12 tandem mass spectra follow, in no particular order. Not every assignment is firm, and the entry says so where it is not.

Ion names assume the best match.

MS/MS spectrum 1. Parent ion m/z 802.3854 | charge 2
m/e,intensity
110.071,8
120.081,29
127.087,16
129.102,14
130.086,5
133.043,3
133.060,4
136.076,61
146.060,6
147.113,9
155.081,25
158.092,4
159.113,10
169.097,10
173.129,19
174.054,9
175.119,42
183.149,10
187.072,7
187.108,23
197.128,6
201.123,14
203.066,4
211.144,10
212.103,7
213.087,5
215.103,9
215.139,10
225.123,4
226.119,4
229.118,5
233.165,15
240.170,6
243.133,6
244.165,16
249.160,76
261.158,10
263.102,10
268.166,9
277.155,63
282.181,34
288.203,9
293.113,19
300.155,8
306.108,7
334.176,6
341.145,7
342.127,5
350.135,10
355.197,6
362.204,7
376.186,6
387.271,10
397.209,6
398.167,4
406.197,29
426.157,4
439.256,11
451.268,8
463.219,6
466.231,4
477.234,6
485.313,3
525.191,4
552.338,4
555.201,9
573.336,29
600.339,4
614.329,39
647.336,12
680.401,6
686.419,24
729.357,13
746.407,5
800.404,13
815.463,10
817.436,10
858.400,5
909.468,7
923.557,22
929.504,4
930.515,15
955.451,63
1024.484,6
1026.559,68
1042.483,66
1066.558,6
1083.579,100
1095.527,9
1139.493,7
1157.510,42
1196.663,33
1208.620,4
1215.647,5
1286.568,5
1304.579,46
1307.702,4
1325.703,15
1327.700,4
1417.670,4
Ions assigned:
m/z 175.12: y1
m/z 288.20: y2
m/z 451.27: y3
m/z 614.33: y4
m/z 729.36: y5
m/z 858.40: y6
m/z 955.45: y7
m/z 1042.48: y8
m/z 1157.51: y9
m/z 1304.58: y10
m/z 1417.67: y11
m/z 187.11: b2
m/z 158.09: y1-NH3
m/z 1139.49: y9-H2O
m/z 1286.57: y10-H2O
m/z 169.10: b2-H2O
m/z 282.18: b3-H2O
m/z 159.11: a2
m/z 342.13: int(PED)
m/z 350.14: int(FDS)
m/z 376.19: int(IFD)
m/z 463.22: int(SIFD)
m/z 120.08: immonium F
m/z 136.08: immonium Y
Peptide: VSIFDSPEDYYLR (very strong, 99%)
Molecular formula: C74H106N16O24
Calculated monoisotopic mass: 1602.7566 Da

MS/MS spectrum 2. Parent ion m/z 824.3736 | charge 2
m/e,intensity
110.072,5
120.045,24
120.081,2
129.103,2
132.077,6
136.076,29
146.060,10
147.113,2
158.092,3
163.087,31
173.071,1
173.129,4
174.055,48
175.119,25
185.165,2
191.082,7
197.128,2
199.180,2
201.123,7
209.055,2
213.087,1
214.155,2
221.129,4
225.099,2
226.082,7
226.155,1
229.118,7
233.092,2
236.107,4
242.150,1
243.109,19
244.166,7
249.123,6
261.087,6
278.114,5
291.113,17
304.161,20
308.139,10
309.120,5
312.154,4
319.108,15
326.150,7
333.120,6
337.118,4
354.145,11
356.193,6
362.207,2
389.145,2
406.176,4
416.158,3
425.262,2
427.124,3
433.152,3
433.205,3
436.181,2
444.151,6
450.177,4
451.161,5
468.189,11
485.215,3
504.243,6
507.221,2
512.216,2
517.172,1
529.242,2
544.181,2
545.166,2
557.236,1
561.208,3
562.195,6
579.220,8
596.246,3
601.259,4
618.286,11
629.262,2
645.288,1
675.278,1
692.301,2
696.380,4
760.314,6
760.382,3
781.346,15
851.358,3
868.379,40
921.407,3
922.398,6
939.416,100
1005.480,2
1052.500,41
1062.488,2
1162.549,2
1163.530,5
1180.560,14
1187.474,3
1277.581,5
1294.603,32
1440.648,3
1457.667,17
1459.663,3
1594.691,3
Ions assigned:
m/z 175.12: y1
m/z 304.16: y2
m/z 433.21: y3
m/z 504.24: y4
m/z 618.29: y5
m/z 781.35: y6
m/z 868.38: y7
m/z 939.42: y8
m/z 1052.50: y9
m/z 1180.56: y10
m/z 1294.60: y11
m/z 1457.67: y12
m/z 354.15: b2
m/z 468.19: b3
m/z 596.25: b4
m/z 158.09: y1-NH3
m/z 601.26: y5-NH3
m/z 851.36: y7-NH3
m/z 921.41: y8-H2O
m/z 922.40: y8-NH3
m/z 1162.55: y10-H2O
m/z 1163.53: y10-NH3
m/z 1277.58: y11-NH3
m/z 1440.65: y12-NH3
m/z 450.18: b3-H2O
m/z 451.16: b3-NH3
m/z 579.22: b4-NH3
m/z 692.30: b5-NH3
m/z 163.09: a1
m/z 326.15: a2
m/z 214.16: int(QI-CO)
m/z 242.15: int(QI)
m/z 243.11: int(NQ)
m/z 278.11: int(YN)
m/z 356.19: int(NQI)
m/z 436.18: int(ASYN)
m/z 136.08: immonium Y
Peptide: W[Trp->Kynurenin]YNQIASYNAEER (strong, 90%)
Molecular formula: C72H102N20O25
Calculated monoisotopic mass: 1646.7325 Da

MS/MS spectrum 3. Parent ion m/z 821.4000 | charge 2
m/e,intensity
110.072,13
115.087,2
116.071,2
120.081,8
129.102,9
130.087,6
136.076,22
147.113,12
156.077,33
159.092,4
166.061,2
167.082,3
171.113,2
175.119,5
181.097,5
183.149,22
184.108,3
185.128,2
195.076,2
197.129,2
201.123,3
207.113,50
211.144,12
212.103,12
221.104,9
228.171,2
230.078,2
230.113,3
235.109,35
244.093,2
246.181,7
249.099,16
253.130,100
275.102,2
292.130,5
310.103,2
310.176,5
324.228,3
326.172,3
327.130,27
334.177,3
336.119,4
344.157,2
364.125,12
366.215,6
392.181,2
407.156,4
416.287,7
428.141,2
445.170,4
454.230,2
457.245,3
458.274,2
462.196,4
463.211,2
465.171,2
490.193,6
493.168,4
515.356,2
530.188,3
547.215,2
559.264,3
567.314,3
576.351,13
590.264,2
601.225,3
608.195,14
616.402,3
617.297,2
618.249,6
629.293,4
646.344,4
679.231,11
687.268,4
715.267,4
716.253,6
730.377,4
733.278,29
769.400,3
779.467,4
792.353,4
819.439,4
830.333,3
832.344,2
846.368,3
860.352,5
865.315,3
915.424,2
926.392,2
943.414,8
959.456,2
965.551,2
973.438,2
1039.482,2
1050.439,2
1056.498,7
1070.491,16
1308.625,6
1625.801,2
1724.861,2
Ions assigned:
m/z 156.08: y1
m/z 253.13: y2
m/z 366.22: y3
m/z 576.35: y5
m/z 819.44: y8
m/z 1308.63: y12
m/z 235.11: b2
m/z 334.18: b3
m/z 207.11: a2
m/z 244.09: int(GAD)
m/z 292.13: int(YGA)
m/z 324.23: int(PII)
m/z 326.17: int(DPI)
m/z 327.13: int(PND)
m/z 336.12: int(DYG)
m/z 407.16: int(DYGA)
m/z 490.19: int(PNDY)
m/z 547.22: int(PNDYG)
m/z 618.25: int(PNDYGA)
m/z 110.07: immonium H
m/z 120.08: immonium F
m/z 136.08: immonium Y
Peptide: SFVPNDYGADPIIPH (very strong, 99%)
Molecular formula: C76H108N18O23
Calculated monoisotopic mass: 1640.7835 Da

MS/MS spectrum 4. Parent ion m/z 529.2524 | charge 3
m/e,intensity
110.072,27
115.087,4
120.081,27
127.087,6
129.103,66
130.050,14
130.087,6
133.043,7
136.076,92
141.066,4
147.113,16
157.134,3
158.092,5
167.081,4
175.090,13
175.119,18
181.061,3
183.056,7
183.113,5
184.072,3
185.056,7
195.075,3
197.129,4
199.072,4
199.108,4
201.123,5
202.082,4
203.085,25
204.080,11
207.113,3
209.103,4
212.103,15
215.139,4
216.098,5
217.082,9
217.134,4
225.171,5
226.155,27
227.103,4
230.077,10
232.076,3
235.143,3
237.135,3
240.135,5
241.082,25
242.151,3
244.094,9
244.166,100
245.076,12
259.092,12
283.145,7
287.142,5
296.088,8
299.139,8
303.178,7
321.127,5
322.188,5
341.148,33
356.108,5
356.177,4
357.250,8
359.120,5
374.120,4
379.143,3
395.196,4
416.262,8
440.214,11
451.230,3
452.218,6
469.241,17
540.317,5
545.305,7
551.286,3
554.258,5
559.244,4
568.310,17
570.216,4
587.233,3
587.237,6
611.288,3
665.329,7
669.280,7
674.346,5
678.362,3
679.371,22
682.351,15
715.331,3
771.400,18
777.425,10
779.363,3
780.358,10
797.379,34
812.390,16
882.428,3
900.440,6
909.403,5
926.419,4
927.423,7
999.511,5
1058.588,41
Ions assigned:
m/z 175.12: y1
m/z 303.18: y3
m/z 416.26: y4
m/z 545.31: y5
m/z 674.35: y6
m/z 771.40: y7
m/z 900.44: y8
m/z 999.51: y9
m/z 232.08: b2
m/z 379.14: b3
m/z 587.24: b5
m/z 158.09: y1-NH3
m/z 882.43: y8-H2O
m/z 133.04: a1
m/z 204.08: a2
m/z 559.24: a5
m/z 110.07: immonium H
m/z 120.08: immonium F
Peptide: C[Carbamidomethyl]AFAHVEPEELGAR (very strong, 99%)
Molecular formula: C68H104N20O22S
Calculated monoisotopic mass: 1584.7355 Da

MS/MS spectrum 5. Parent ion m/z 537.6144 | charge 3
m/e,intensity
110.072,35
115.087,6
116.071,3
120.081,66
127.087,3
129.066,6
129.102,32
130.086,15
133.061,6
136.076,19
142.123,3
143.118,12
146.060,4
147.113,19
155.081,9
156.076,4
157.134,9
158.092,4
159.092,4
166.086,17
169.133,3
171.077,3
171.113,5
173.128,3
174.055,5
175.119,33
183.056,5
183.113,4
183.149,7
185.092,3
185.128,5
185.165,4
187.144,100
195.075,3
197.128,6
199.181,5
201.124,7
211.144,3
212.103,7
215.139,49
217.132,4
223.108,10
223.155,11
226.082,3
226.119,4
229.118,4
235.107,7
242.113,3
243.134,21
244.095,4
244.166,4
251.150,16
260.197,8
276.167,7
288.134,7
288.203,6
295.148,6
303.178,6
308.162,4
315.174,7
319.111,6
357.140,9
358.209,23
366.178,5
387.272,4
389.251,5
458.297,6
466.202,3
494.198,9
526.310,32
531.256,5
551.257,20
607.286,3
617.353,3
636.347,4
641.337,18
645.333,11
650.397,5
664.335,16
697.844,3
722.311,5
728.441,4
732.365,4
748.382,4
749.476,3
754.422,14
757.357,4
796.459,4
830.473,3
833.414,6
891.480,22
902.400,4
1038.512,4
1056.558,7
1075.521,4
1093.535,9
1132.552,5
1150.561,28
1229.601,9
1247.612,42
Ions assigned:
m/z 175.12: y1
m/z 276.17: y2
m/z 389.25: y3
m/z 526.31: y4
m/z 641.34: y5
m/z 754.42: y6
m/z 891.48: y7
m/z 1093.54: y9
m/z 1150.56: y10
m/z 1247.61: y11
m/z 697.84: y12^2+
m/z 215.14: b2
m/z 158.09: y1-NH3
m/z 1075.52: y9-H2O
m/z 1132.55: y10-H2O
m/z 1229.60: y11-H2O
m/z 197.13: b2-H2O
m/z 187.14: a2
m/z 127.09: int(PG-CO)
m/z 155.08: int(PG)
m/z 201.12: int(ID-CO)
m/z 223.16: int(HI-CO)
m/z 229.12: int(ID)
m/z 242.11: int(PGS)
m/z 251.15: int(HI)
m/z 357.14: int(PGSD)
m/z 366.18: int(DHI)
m/z 494.20: int(PGSDH)
m/z 607.29: int(PGSDHI)
m/z 110.07: immonium H
m/z 120.08: immonium F
Peptide: TLFPGSDHIDHLTR isolated at M+2 (strong, 90%)
Molecular formula: C71H109N21O22
Calculated monoisotopic mass: 1607.8056 Da

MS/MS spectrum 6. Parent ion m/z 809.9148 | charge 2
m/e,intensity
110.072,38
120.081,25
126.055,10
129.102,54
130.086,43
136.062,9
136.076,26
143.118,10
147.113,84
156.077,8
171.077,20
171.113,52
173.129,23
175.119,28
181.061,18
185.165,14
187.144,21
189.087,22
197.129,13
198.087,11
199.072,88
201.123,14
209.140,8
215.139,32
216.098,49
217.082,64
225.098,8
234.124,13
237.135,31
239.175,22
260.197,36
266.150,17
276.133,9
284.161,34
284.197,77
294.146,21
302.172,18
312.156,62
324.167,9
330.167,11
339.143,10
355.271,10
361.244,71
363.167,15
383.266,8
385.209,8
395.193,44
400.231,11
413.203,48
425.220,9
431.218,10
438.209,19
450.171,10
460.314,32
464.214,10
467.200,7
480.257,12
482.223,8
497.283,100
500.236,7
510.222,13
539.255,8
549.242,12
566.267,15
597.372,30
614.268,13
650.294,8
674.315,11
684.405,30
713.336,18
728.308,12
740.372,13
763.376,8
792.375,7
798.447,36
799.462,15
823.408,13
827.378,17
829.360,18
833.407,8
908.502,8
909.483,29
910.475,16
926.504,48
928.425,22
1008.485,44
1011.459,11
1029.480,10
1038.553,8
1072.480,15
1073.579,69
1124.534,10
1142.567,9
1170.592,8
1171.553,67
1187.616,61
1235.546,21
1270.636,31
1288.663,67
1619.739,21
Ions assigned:
m/z 147.11: y1
m/z 260.20: y2
m/z 361.24: y3
m/z 460.31: y4
m/z 597.37: y5
m/z 684.41: y6
m/z 798.45: y7
m/z 926.50: y8
m/z 1073.58: y9
m/z 1187.62: y10
m/z 1288.66: y11
m/z 217.08: b2
m/z 330.17: b3
m/z 431.22: b4
m/z 129.10: y1-H2O
m/z 130.09: y1-NH3
m/z 908.50: y8-H2O
m/z 909.48: y8-NH3
m/z 1170.59: y10-NH3
m/z 199.07: b2-H2O
m/z 312.16: b3-H2O
m/z 413.20: b4-H2O
m/z 674.32: b6-H2O
m/z 189.09: a2
m/z 302.17: a3
m/z 173.13: int(SI-CO)
m/z 187.14: int(IT-CO)
m/z 197.13: int(IT-H2O)
m/z 198.09: int(TN-H2O)
m/z 201.12: int(SI)
m/z 209.14: int(HV-CO)
m/z 215.14: int(IT)
m/z 216.10: int(TN)
m/z 225.10: int(SH)
m/z 237.14: int(HV)
m/z 276.13: int(FQ)
m/z 324.17: int(SHV)
m/z 339.14: int(NSH)
m/z 363.17: int(TNF)
m/z 438.21: int(NSHV)
m/z 467.20: int(QNSH)
m/z 110.07: immonium H
m/z 120.08: immonium F
Peptide: ESITNFQNSHVTLK isolated at M+1 (very strong, 99%)
Molecular formula: C70H112N20O24
Calculated monoisotopic mass: 1616.8158 Da

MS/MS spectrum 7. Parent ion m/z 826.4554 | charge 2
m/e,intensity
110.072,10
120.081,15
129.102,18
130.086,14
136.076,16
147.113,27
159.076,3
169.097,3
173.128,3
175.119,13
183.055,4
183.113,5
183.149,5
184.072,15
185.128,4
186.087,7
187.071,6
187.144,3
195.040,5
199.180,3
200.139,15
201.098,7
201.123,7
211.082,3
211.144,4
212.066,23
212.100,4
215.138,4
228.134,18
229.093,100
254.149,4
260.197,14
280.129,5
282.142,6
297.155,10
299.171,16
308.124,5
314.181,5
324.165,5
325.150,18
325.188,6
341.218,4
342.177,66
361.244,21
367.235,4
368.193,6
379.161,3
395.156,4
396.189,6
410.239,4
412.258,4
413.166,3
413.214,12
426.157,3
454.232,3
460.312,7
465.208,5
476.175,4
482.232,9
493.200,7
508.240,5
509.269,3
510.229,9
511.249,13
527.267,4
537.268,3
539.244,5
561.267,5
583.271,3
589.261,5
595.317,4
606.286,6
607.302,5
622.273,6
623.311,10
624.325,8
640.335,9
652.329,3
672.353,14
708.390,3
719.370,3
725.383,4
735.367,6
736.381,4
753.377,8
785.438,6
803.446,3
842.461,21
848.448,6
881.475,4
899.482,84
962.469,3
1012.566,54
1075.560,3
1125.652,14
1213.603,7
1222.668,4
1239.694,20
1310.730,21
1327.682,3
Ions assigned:
m/z 147.11: y1
m/z 260.20: y2
m/z 361.24: y3
m/z 460.31: y4
m/z 672.35: y6
m/z 785.44: y7
m/z 842.46: y8
m/z 899.48: y9
m/z 1012.57: y10
m/z 1125.65: y11
m/z 1239.69: y12
m/z 1310.73: y13
m/z 229.09: b2
m/z 342.18: b3
m/z 413.21: b4
m/z 640.34: b6
m/z 129.10: y1-H2O
m/z 130.09: y1-NH3
m/z 881.48: y9-H2O
m/z 1222.67: y12-NH3
m/z 211.08: b2-H2O
m/z 212.07: b2-NH3
m/z 324.17: b3-H2O
m/z 325.15: b3-NH3
m/z 396.19: b4-NH3
m/z 510.23: b5-NH3
m/z 623.31: b6-NH3
m/z 201.10: a2
m/z 314.18: a3
m/z 173.13: int(VT-CO)
m/z 183.11: int(VT-H2O)
m/z 185.13: int(LA)
m/z 186.09: int(AN)
m/z 187.14: int(TL-CO)
m/z 200.14: int(NL-CO)
m/z 201.12: int(VT)
m/z 215.14: int(TL)
m/z 228.13: int(NL)
m/z 299.17: int(NLA)
m/z 341.22: int(NLL)
m/z 412.26: int(LANL)
m/z 413.17: int(D[Dehydrated]DVT)
Peptide: NNLANLLGGID[Dehydrated]DVTLK (weak, 45%); else NNLANLLGGIDD[Dehydrated]VTLK (weak, 45%)

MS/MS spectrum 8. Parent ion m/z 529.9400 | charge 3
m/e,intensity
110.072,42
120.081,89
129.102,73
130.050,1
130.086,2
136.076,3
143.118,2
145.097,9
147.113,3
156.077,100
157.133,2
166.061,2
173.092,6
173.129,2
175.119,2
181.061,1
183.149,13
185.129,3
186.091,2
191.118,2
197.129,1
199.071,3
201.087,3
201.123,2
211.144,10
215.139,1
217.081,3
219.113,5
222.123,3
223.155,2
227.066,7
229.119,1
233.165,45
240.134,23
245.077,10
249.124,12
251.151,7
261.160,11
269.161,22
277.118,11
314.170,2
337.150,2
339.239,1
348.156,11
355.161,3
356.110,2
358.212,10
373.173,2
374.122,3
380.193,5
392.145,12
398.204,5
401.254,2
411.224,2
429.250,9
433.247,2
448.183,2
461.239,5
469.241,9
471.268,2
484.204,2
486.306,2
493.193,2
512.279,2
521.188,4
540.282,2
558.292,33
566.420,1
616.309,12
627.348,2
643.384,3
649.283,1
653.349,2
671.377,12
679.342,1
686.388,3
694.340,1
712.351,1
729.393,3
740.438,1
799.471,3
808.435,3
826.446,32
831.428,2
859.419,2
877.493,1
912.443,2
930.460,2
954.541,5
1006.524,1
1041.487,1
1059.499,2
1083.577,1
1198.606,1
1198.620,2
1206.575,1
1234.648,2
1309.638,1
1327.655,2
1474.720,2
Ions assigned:
m/z 156.08: y1
m/z 269.16: y2
m/z 398.20: y3
m/z 469.24: y4
m/z 616.31: y5
m/z 729.39: y6
m/z 826.45: y7
m/z 954.54: y8
m/z 1083.58: y9
m/z 1198.61: y10
m/z 1327.66: y11
m/z 1474.72: y12
m/z 261.16: b2
m/z 859.42: b7
m/z 251.15: y2-H2O
m/z 380.19: y3-H2O
m/z 808.44: y7-H2O
m/z 1309.64: y11-H2O
m/z 373.17: b6-NH3^2+
m/z 233.17: a2
m/z 831.43: a7
m/z 173.09: int(AE-CO)
m/z 183.15: int(PI-CO)
m/z 191.12: int(FA-CO)
m/z 201.09: int(AE)
m/z 211.14: int(PI)
m/z 217.08: int(ED-CO)
m/z 219.11: int(FA)
m/z 227.07: int(ED-H2O)
m/z 245.08: int(ED)
m/z 249.12: int(FE-CO)
m/z 277.12: int(FE)
m/z 314.17: int(AEI)
m/z 339.24: int(KPI)
m/z 348.16: int(FAE)
m/z 356.11: int(EDE-H2O)
m/z 358.21: int(PIF)
m/z 374.12: int(EDE)
m/z 392.15: int(FED)
m/z 429.25: int(PIFA)
m/z 461.24: int(IFAE)
m/z 486.31: int(KPIF)
m/z 521.19: int(FEDE)
m/z 558.29: int(PIFAE)
m/z 671.38: int(PIFAEI)
m/z 110.07: immonium H
m/z 120.08: immonium F
Peptide: IFEDEKPIFAEIH (very strong, 99%)
Molecular formula: C75H110N16O22
Calculated monoisotopic mass: 1586.7981 Da

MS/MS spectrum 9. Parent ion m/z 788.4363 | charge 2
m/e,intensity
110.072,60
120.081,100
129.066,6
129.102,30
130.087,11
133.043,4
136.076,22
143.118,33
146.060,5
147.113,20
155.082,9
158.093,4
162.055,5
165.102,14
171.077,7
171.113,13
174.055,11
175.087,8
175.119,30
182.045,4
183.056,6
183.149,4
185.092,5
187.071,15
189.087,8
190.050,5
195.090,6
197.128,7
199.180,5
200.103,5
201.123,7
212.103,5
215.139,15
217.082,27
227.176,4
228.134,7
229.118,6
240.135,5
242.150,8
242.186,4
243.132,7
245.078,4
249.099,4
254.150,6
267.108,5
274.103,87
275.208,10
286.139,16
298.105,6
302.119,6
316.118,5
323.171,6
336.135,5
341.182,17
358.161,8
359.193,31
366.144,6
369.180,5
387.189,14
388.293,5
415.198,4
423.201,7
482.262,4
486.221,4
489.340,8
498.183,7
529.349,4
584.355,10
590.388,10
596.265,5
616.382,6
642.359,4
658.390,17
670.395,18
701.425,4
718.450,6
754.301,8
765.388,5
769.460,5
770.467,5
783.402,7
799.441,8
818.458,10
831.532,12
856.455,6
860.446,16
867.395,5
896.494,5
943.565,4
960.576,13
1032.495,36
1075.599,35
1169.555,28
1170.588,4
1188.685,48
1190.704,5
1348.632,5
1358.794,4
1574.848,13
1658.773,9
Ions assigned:
m/z 147.11: y1
m/z 275.21: y2
m/z 388.29: y3
m/z 489.34: y4
m/z 590.39: y5
m/z 718.45: y6
m/z 831.53: y7
m/z 960.58: y8
m/z 1075.60: y9
m/z 1188.69: y10
m/z 1358.79: y12
m/z 217.08: b2
m/z 274.10: b3
m/z 387.19: b4
m/z 129.10: y1-H2O
m/z 130.09: y1-NH3
m/z 701.43: y6-NH3
m/z 369.18: b4-H2O
m/z 482.26: b5-H2O
m/z 189.09: a2
m/z 359.19: a4
m/z 286.14: int(DGI)
m/z 358.16: int(LDE)
m/z 486.22: int(DELQ)
Peptide: TDGILDELQTTLKK isolated at M+1 (very strong, 99%)
Molecular formula: C68H119N17O25
Calculated monoisotopic mass: 1573.8563 Da

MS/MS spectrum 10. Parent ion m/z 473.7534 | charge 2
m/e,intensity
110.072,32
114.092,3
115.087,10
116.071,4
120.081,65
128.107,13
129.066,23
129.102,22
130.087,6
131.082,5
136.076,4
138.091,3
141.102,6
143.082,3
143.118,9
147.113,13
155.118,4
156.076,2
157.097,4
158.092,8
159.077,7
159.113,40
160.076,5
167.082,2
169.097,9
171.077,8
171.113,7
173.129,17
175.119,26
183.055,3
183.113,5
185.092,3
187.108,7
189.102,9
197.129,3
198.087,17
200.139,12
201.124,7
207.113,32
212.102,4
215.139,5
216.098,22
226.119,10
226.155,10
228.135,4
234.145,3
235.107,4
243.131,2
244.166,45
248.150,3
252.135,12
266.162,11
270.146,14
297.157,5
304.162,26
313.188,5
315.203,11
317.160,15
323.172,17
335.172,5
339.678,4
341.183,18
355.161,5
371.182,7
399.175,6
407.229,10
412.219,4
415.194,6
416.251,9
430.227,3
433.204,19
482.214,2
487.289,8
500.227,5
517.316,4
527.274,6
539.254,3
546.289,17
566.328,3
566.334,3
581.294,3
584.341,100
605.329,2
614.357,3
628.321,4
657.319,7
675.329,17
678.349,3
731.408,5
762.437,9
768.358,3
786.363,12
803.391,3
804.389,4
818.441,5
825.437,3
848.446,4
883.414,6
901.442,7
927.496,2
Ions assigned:
m/z 147.11: y1
m/z 244.17: y2
m/z 315.20: y3
m/z 416.25: y4
m/z 487.29: y5
m/z 584.34: y6
m/z 731.41: y7
m/z 818.44: y8
m/z 129.07: b2
m/z 216.10: b3
m/z 129.10: y1-H2O
m/z 130.09: y1-NH3
m/z 226.16: y2-H2O
m/z 566.33: y6-H2O
m/z 198.09: b3-H2O
m/z 252.14: int(PAT-H2O)
m/z 270.15: int(PAT)
m/z 341.18: int(PATA)
m/z 120.08: immonium F
Peptide: GASFPATAPK (very strong, 99%)
Molecular formula: C43H67N11O13
Calculated monoisotopic mass: 945.4920 Da

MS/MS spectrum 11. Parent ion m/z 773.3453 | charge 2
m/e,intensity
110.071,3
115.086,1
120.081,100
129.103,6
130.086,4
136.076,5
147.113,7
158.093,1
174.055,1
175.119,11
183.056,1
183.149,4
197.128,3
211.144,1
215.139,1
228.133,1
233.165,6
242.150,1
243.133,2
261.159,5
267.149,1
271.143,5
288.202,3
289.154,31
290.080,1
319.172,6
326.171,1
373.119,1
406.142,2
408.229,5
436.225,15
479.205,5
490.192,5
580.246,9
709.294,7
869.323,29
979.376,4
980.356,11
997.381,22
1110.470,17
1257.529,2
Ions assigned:
m/z 175.12: y1
m/z 319.17: y3
m/z 479.21: y4
m/z 580.25: y5
m/z 709.29: y6
m/z 869.32: y7
m/z 997.38: y8
m/z 1110.47: y9
m/z 1257.53: y10
m/z 289.15: b2
m/z 436.23: b3
m/z 158.09: y1-NH3
m/z 979.38: y8-H2O
m/z 980.36: y8-NH3
m/z 490.19: y8-H2O^2+
m/z 271.14: b2-H2O
m/z 261.16: a2
m/z 408.23: a3
m/z 242.15: int(LQ)
m/z 290.08: int(C[Carbamidomethyl]E)
m/z 406.14: int(TC[Carbamidomethyl]GS)
m/z 120.08: immonium F
Peptide: [Formyl]-LFFLQC[Carbamidomethyl]ETC[Carbamidomethyl]GSR (strong, 85%); else another sequence or form (very weak, 15%)
Molecular formula: C66H100N18O21S2
Calculated monoisotopic mass: 1544.6752 Da

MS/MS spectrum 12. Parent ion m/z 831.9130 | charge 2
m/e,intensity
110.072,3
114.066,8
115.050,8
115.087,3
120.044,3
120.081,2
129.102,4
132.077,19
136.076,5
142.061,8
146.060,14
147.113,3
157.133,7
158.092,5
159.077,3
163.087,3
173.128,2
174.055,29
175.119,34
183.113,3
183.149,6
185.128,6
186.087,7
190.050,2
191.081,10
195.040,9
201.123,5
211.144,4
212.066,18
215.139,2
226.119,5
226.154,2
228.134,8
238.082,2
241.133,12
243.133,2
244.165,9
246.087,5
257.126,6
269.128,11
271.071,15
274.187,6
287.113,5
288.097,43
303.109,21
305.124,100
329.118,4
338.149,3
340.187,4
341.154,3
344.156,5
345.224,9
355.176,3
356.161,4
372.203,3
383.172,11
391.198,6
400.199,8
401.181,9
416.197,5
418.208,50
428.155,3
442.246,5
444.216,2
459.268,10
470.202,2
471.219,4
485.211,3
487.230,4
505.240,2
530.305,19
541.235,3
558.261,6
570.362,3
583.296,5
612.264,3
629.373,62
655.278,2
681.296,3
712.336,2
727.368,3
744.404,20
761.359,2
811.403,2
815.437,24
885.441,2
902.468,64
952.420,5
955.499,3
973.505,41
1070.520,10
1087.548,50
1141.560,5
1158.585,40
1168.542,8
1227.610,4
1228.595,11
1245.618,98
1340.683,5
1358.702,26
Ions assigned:
m/z 175.12: y1
m/z 274.19: y2
m/z 345.22: y3
m/z 459.27: y4
m/z 530.31: y5
m/z 629.37: y6
m/z 744.40: y7
m/z 815.44: y8
m/z 902.47: y9
m/z 973.51: y10
m/z 1087.55: y11
m/z 1158.59: y12
m/z 1245.62: y13
m/z 1358.70: y14
m/z 305.12: b2
m/z 418.21: b3
m/z 505.24: b4
m/z 761.36: b7
m/z 158.09: y1-NH3
m/z 727.37: y7-NH3
m/z 885.44: y9-NH3
m/z 955.50: y10-H2O
m/z 1070.52: y11-NH3
m/z 1141.56: y12-NH3
m/z 1227.61: y13-H2O
m/z 1228.60: y13-NH3
m/z 1340.68: y14-H2O
m/z 287.11: b2-H2O
m/z 288.10: b2-NH3
m/z 400.20: b3-H2O
m/z 401.18: b3-NH3
m/z 487.23: b4-H2O
m/z 558.26: b5-H2O
m/z 159.08: int(SA)
m/z 173.13: int(LS-CO)
m/z 183.11: int(LS-H2O)
m/z 186.09: int(AN)
m/z 201.12: int(LS)
m/z 257.13: int(ANA)
m/z 344.16: int(SANA)
m/z 391.20: int(W[Trp->Kynurenin]LS)
Peptide: NW[Trp->Kynurenin]LSANASADVANAVR (strong, 90%)
Molecular formula: C69H111N23O25
Calculated monoisotopic mass: 1661.8121 Da

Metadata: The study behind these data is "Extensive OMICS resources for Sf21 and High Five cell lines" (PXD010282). The study's record names Spodoptera frugiperda and Trichoplusia ni. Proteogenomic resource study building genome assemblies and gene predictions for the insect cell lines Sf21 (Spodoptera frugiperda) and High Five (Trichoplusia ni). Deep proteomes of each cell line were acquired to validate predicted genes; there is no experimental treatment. Digested with trypsin. Multiply charged fragments may be listed at their singly charged m/z, since the data were charge-deconvoluted.